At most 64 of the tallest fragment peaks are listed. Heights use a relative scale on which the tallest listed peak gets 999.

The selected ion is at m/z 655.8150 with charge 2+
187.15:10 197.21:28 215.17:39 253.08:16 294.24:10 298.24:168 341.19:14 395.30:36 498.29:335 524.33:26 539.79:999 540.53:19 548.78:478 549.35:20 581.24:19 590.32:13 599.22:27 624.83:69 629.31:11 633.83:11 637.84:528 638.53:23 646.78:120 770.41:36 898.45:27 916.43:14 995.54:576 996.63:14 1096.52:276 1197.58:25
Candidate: ITTPQDMETFK
Posterior probability: 0.99
Molecular formula: C57H91N13O20S; Monoisotopic mass: 1309.6224 Da; Precursor mass error: -5.3 ppm; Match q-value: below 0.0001; Source protein: Uncharacterized protein (AB1Y20_015490, A0AB34K346); Position in protein: 138-148; Order not shown by the fragments: P4-E8, F10-K11
Annotation:
187.15 10 a2
197.21 28 b2-H2O
215.17 39 b2
253.08 16 unknown
294.24 10 y2
298.24 168 b3-H2O
341.19 14 unknown
395.30 36 unknown
498.29 335 y8++
524.33 26 unknown
539.79 999 y9-H2O++
540.53 19 unknown
548.78 478 y9++
549.35 20 unknown
581.24 19 unknown
590.32 13 unknown
599.22 27 y10++
624.83 69 unknown
629.31 11 unknown
633.83 11 unknown
637.84 528 unknown
638.53 23 unknown
646.78 120 parent-H2O++
770.41 36 unknown
898.45 27 unknown
916.43 14 b8
995.54 576 y8
996.63 14 y8 13C
1096.52 276 y9
1197.58 25 y10

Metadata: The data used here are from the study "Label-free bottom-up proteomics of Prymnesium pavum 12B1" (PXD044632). The sample analysed here came from Prymnesium parvum. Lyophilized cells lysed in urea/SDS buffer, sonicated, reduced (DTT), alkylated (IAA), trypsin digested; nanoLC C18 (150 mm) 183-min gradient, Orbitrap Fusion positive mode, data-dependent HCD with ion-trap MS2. Peptides were produced with trypsin as the protease. Instrument: Orbitrap Fusion, CID. Fragment masses are of low resolution, good to about 0.5 m/z.